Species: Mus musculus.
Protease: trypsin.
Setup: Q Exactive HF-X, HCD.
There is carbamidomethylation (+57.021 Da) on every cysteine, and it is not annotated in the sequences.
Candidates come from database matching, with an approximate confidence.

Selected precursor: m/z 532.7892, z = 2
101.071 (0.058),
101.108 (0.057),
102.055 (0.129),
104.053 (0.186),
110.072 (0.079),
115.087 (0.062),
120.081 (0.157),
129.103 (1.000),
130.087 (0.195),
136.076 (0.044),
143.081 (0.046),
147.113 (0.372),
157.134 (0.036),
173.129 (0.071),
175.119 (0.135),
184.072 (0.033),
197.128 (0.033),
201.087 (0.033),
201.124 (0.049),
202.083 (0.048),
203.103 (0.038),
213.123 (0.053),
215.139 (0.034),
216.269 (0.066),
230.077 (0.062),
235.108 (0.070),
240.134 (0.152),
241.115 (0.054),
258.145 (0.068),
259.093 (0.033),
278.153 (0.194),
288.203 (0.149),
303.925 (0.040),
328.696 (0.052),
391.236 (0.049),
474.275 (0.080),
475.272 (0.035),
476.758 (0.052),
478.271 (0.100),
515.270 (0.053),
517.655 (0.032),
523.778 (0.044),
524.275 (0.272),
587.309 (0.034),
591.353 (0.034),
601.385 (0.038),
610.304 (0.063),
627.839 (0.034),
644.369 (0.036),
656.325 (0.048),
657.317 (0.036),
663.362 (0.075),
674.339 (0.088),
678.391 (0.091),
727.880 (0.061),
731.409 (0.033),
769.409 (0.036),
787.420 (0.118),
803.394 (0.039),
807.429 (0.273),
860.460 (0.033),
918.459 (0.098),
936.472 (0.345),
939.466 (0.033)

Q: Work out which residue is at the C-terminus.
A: That is lysine (K).

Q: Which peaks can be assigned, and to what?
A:
147.113	y1
278.153	y2
391.236	y3
478.271	y4
591.353	y5
678.391	y6
807.429	y7
936.472	y8
258.145	b2
587.309	b5
674.339	b6
787.420	b7
918.459	b8
129.103	y1-H2O
130.087	y1-NH3
240.134	b2-H2O
241.115	b2-NH3
656.325	b6-H2O
769.409	b7-H2O
101.108	a1
523.778	p-H2O++
524.275	p-NH3++
173.129	int(SI-CO)
201.124	int(SI)
259.093	int(EE)
102.055	imm(E)
104.053	imm(M)

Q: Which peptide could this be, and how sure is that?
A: KEESISLMK [99%]

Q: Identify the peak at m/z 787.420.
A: At m/z 787.420: b7, corresponding to the first 7 residues (KEESISL), charge 1+.

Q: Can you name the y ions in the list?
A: y1, y2, y3, y4, y5, y6, y7 and y8.

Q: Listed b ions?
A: b2, b5, b6, b7 and b8.